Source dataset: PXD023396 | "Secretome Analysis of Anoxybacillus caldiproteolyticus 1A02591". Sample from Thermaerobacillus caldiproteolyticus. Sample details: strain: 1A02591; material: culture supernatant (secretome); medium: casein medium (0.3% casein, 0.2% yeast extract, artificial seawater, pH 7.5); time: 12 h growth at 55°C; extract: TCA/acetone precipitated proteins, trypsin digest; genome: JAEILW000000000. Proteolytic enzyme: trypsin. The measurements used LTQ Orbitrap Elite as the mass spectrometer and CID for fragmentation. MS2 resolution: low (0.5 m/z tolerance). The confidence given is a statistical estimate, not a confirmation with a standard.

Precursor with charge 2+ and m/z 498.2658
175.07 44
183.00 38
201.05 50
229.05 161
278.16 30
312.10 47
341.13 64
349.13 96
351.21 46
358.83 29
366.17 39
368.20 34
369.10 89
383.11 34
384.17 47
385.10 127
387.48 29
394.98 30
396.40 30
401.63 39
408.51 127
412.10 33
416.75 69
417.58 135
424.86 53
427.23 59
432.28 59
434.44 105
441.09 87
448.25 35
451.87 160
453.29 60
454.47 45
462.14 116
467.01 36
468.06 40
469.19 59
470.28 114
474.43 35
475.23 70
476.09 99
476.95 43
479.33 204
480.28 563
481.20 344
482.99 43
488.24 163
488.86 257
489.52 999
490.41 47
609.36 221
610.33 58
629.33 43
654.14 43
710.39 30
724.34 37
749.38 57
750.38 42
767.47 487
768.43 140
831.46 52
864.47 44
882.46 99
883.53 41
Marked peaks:
201.05 → a2
229.05 → b2
278.16 → y2
349.13 → y3
369.10 → b4-H2O
384.17 → y7++
462.14 → y4
489.52 → prec-H2O++
609.36 → y5
610.33 → y5 iso1
629.33 → b6-H2O
710.39 → y6
749.38 → y7-H2O
767.47 → y7
768.43 → y7 iso1
831.46 → b8-H2O
864.47 → y8-H2O
882.46 → y8
883.53 → y8 iso1
Proposed peptides:
#1 LDGTFIAMK | near certain, 99%
Modifications: none; Calculated mass: 994.5158 Da; Backbone bonds with an ion: 7 of 8; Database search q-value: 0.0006; From protein: Ribosomal RNA small subunit methyltransferase G (rsmG, A0A7V9Z5A6); Protein positions: 165-173; Protein's organism: Thermaerobacillus caldiproteolyticus; Order not fixed by the main ion series: M8-K9